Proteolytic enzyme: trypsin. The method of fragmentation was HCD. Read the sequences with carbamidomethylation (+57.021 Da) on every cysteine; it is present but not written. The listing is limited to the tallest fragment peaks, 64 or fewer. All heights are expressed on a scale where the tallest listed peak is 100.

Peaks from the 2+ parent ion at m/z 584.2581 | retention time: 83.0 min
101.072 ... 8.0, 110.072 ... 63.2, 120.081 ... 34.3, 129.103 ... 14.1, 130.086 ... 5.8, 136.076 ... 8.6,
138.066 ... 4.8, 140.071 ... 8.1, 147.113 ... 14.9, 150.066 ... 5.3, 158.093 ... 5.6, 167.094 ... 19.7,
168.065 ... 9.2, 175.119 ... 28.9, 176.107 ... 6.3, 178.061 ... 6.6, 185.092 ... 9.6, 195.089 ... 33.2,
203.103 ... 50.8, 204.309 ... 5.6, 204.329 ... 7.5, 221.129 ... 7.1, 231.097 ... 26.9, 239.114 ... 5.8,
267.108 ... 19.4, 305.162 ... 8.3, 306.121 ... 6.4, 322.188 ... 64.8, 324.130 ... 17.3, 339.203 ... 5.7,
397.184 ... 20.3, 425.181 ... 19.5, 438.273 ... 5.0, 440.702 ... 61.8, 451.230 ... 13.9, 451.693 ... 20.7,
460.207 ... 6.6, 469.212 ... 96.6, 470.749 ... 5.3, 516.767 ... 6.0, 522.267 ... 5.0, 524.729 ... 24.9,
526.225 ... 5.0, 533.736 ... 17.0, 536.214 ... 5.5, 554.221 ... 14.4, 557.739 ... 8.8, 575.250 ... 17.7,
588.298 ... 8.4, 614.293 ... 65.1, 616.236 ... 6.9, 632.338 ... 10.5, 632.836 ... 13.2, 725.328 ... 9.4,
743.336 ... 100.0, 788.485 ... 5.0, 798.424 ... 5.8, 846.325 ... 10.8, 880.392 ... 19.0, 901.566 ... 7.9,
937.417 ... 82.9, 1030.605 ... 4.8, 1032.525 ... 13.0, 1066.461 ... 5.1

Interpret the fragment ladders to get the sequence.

Precursor neutral mass is 1166.502 Da (m/z 584.2581, charge state 2+).

y ladder, read from the C-terminal end, beginning with water plus a proton (19.018):
y1 175.119: +156.101 = R
y2 322.188: +147.069 = F
y3 451.230: +129.042 = E
y4 614.293: +163.063 = Y
y5 743.336: +129.043 = E
y6 880.392: +137.056 = H
y7 937.417: +57.025 = G
y8 1066.461: +129.044 = E
Final y -> MH+: 101.05 = T

Start at 1.007 (a proton) and follow the b series from the N-terminus:
b2 231.097: +230.090 = a gap, perhaps E + T, or M + V
b4 425.181: +194.084 = a gap, perhaps G + H
b5 554.221: +129.040 = E
b7 846.325: +292.104 = a gap, perhaps E + Y
Delta mass, final b ion to full peptide (MH+ minus water): 303.17 = a gap, perhaps F + R

Match: TEGHEYEFR, calculated mass 1166.499 Da.

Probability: 0.99
Peak identities:
743.336	y5+
469.212	y7++
937.417	y7+
614.293	y4+
322.188	y2+
110.072	Imm-H
440.702	y6++
203.103	a2+
120.081	Imm-F
195.089	GH internal
175.119	y1+
231.097	b2+
524.729	y8-H2O++
397.184	a4+
167.094	GH-CO internal
425.181	b4+
267.108	HE internal
880.392	y6+
575.250	precursor-H2O++
324.130	EGH internal
533.736	y8++
554.221	b5+
451.230	y3+
846.325	b7+
725.328	y5-H2O+
136.076	Imm-Y
305.162	y2-NH3+
460.207	y7-H2O++
306.121	EGH-H2O internal
239.114	HE-CO internal
158.093	y1-NH3+
536.214	b5-H2O+
1066.461	y8+
526.225	a5+